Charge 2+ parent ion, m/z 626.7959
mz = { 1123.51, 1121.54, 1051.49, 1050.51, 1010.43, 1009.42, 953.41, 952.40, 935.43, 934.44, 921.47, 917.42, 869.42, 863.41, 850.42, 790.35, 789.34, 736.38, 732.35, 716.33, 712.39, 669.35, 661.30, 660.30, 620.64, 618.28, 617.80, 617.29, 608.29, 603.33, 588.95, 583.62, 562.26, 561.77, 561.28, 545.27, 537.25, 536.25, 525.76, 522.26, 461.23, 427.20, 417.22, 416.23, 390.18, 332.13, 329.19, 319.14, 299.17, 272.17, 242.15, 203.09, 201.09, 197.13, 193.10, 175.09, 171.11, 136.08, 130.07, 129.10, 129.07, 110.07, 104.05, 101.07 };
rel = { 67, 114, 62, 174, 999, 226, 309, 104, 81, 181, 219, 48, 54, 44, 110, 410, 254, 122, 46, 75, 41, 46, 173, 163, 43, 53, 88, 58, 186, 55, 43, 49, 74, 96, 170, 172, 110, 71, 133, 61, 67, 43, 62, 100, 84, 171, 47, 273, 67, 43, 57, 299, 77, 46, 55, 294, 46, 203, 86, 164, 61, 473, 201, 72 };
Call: MAEANKAFAHY (secure)
Modified residues: none | Precursor mass error: +5.3 ppm | Cleavages seen: 10 of 10 | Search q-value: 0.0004
Assigned peaks: 104.05 (imm M); 110.07 (imm H); 136.08 (imm Y); 175.09 (a(2)); 201.09 (AE internal); 203.09 (b(2)); 319.14 (y(2)); 332.13 (b(3)); 390.18 (y(3)); 461.23 (y(8)^2+); 525.76 (y(9)^2+); 536.25 (b(10)^2+); 537.25 (y(4)); 561.28 (y(10)^2+); 608.29 (y(5)); 617.80 (p-H2O^2+); 618.28 (p-NH3^2+); 716.33 (b(7)); 736.38 (y(6)); 850.42 (y(7)); 863.41 (b(8)); 917.42 (b(9)-NH3); 921.47 (y(8)); 934.44 (b(9)); 1050.51 (y(9)); 1121.54 (y(10))

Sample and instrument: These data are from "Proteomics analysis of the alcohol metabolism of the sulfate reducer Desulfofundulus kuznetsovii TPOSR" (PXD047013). The origin of the sample is Desulfofundulus sp. TPOSR. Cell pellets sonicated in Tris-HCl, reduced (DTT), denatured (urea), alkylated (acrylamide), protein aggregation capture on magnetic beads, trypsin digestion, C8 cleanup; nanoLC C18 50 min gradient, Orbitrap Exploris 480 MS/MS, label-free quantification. Sample conditions: strain: TPOSR (DSM 110707); genome: GCF_011393055.1; material: cells; treatment: methanol (20 mM) as electron donor; time: mid-exponential phase. Digestion: trypsin. Which instrument and fragmentation? Orbitrap Exploris 480 and HCD.